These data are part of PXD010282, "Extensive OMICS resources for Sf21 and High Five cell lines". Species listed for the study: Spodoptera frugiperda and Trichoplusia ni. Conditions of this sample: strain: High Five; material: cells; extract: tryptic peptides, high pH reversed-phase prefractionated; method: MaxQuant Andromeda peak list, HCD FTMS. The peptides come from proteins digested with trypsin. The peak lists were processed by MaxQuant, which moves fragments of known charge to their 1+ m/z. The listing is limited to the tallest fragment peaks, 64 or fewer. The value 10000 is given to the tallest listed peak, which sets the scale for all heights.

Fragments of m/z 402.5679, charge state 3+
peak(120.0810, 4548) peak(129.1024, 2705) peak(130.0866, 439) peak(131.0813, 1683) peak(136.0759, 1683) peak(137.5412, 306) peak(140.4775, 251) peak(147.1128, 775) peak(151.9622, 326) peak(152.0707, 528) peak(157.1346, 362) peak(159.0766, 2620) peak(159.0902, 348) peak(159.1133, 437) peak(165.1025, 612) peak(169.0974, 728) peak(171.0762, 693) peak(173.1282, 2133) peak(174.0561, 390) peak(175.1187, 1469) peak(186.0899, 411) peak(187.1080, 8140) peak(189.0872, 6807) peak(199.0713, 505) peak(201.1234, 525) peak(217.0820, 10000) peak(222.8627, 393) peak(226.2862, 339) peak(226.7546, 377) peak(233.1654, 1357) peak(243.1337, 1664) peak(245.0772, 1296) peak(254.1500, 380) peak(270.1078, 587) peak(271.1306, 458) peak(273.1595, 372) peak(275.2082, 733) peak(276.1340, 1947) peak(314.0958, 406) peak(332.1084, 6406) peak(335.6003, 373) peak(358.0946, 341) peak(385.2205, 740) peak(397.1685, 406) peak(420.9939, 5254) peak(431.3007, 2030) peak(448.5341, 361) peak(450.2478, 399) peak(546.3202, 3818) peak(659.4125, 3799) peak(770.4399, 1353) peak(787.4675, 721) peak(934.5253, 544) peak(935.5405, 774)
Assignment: ASLFQIN[Deamidated]GVKK (99%)
Modifications: deamidation on N7
Calculated mass: 1204.6816 Da
Matched intensity: 30%
Bonds covered: 8 of 10
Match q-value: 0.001
Neutral mass: 1204.682 Da
Fragment ions:
y1 +K: 147.1128
y2 +K: 275.2082
y4 +GV: 431.3007
y5 +N[Deamidated]: 546.3202
y6 +I: 659.4125
y7 +Q: 787.4675
y8 +F: 934.5253
b2 +AS: 159.0766
y1-18: 129.1024
y1-17: 130.0866
y7-17: 770.4399
b3-18: 254.1500
a2: 131.0813
F immonium: 120.0810